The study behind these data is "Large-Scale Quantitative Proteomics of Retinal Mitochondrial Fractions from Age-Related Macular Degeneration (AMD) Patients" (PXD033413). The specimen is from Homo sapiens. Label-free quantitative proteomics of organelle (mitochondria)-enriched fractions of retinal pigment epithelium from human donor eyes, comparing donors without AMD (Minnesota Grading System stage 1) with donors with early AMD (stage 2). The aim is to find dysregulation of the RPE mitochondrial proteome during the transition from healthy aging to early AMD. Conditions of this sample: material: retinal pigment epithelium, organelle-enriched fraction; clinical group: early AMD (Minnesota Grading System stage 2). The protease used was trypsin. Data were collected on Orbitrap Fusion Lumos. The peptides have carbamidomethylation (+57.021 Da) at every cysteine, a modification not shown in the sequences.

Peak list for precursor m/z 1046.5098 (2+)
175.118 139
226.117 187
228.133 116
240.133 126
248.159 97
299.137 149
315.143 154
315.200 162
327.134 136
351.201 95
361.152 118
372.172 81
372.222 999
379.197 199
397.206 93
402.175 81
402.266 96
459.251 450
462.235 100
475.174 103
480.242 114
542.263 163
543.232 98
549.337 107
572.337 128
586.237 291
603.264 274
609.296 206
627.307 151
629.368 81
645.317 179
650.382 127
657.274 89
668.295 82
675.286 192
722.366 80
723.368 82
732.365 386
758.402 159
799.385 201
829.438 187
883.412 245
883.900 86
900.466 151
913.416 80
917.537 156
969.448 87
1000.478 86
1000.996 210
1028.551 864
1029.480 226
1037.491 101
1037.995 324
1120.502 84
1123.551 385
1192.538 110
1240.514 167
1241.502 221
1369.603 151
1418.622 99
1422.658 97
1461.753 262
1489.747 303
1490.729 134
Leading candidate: YYINVCRPLNPVPGCNR
Confidence: 90%
Molecular formula: C91H142N28O25S2; Theoretical neutral mass: 2091.0142 Da; Intensity explained: 25%; Bond coverage: 6 of 16; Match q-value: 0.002; Taxon: Homo sapiens; Precursor neutral mass: 2091.005 Da
Assignments:
y10	1123.551
precursor-17(2+)	1037.995
b12	1489.747
y5-17	586.237
y5	603.264
a12	1461.753
y7	799.385
a2	299.137
y1	175.118
b2	327.134
precursor-18(2+)	1037.491
y12-17	1422.658
int PVPG	351.201
b7	969.448
y8	913.416